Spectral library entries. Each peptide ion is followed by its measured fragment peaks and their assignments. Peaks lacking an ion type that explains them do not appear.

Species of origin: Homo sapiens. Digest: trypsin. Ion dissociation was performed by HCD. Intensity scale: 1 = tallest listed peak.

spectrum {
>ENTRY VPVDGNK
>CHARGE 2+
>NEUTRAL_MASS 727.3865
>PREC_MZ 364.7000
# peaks
315.165 | 1.000 <y6++>
629.321 | 0.410 <y6>
532.272 | 0.386 <y5>
169.133 | 0.241 <a2>
433.202 | 0.190 <y4>
318.176 | 0.114 <y3>
197.127 | 0.103 <b2>
129.102 | 0.047 <y1-H2O>
147.112 | 0.039 <y1>
306.652 | 0.025 <y6-NH3++>
}
Probability correct: 99%

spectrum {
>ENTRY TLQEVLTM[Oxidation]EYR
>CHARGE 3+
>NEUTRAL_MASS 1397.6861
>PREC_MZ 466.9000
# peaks
187.145 | 1.000 <a2>
715.312 | 0.459 <y5>
651.313 | 0.425 <y5-CH4SO>
614.264 | 0.366 <y4>
338.184 | 0.318 <y2>
472.243 | 0.253 <b4>
550.266 | 0.251 <y4-CH4SO>
215.140 | 0.239 <b2>
258.110 | 0.217 <internal QE>
571.312 | 0.148 <b5>
357.179 | 0.141 <internal QEV>
358.157 | 0.124 <y5++>
764.397 | 0.123 <y6-CH4SO>
828.395 | 0.117 <y6>
343.199 | 0.107 <b3>
175.120 | 0.106 <y1>
583.782 | 0.105 <y9-H2O++>
553.301 | 0.095 <b5-H2O>
405.697 | 0.090 <y6-H2O++>
240.099 | 0.085 <internal QE-H2O>
810.385 | 0.078 <y6-H2O>
455.231 | 0.074 <y7-H2O++>
863.468 | 0.064 <y7-CH4SO>
230.115 | 0.062 <internal QE-CO>
242.151 | 0.062 <internal LQ>
326.160 | 0.060 <y5-CH4SO++>
697.300 | 0.057 <y5-H2O>
}
Probability correct: 90%